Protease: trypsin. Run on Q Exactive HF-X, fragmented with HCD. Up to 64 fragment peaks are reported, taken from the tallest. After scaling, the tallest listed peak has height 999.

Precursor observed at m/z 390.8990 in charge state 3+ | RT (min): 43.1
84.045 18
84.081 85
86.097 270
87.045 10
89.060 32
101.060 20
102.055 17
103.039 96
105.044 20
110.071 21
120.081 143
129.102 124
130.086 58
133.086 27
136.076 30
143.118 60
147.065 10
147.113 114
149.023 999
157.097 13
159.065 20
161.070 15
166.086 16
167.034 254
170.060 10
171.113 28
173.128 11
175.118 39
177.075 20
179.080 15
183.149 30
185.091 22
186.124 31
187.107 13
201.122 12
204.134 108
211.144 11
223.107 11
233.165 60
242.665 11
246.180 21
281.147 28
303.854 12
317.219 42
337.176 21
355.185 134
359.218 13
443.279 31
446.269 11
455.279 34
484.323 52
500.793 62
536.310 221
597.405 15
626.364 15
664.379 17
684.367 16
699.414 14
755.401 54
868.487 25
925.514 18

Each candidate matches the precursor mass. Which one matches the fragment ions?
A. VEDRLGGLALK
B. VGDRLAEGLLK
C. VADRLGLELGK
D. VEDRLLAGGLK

C, that is, VADRLGLELGK. Matched b and y ion counts: 2 for A, 3 for B, 7 for C and 3 for D.

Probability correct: 0.99
Matched peaks: 84.045 -> imm. E-H2O, 84.081 -> imm. K-NH3, 86.097 -> imm. L/I, 102.055 -> imm. E, 129.102 -> y1-H2O, 130.086 -> y1-NH3, 143.118 -> a2, 147.113 -> y1, 171.113 -> b2, 186.124 -> y2-H2O, 187.107 -> y2-NH3, 204.134 -> y2, 317.219 -> y3, 443.279 -> y8++, 500.793 -> y9++, 536.310 -> y10++